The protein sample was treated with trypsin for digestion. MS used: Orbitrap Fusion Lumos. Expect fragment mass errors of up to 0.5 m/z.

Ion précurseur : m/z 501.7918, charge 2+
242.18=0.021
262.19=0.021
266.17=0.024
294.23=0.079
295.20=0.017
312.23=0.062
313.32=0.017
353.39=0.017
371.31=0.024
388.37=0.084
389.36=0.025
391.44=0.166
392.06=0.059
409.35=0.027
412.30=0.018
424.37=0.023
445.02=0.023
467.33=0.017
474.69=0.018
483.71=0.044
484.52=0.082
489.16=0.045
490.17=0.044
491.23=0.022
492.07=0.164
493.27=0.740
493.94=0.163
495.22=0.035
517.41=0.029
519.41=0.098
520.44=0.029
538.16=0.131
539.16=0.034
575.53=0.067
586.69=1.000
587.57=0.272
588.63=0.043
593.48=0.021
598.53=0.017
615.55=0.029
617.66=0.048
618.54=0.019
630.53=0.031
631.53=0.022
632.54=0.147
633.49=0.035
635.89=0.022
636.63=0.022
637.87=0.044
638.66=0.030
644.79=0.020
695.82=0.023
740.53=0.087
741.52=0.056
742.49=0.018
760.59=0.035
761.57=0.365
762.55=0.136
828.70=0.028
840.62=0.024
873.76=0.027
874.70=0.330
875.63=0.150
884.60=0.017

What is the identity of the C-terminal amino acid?
That is arginine (R).

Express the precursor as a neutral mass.
1001.569 Da, where the mass equals 2 times (m/z − 1.00728).

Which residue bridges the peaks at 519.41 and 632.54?
The two peaks differ by 113.13; this matches leucine or isoleucine (L/I), residue mass 113.08.

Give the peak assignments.
353.39 (b3-H2O) | 388.37 (y4) | 389.36 (y4 isotope) | 484.52 (b4) | 493.27 (parent-H2O++) | 519.41 (y5) | 520.44 (y5 isotope) | 598.53 (b5-NH3) | 615.55 (b5) | 632.54 (y6) | 633.49 (y6 isotope) | 761.57 (y7) | 762.55 (y7 isotope) | 828.70 (b8) | 874.70 (y8) | 875.63 (y8 isotope)

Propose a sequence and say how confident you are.
KLELMGGVR (near certain, 98%)

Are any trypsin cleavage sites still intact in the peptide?
Missed cleavages: 1; C-terminal to K1.

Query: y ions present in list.
y4, y5, y6, y7 and y8.

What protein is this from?
Metallo-beta-lactamase domain-containing protein (SELMODRAFT_228018, D8RIV5), residues 176 to 184; the same sequence is also encoded elsewhere (other genes: 2).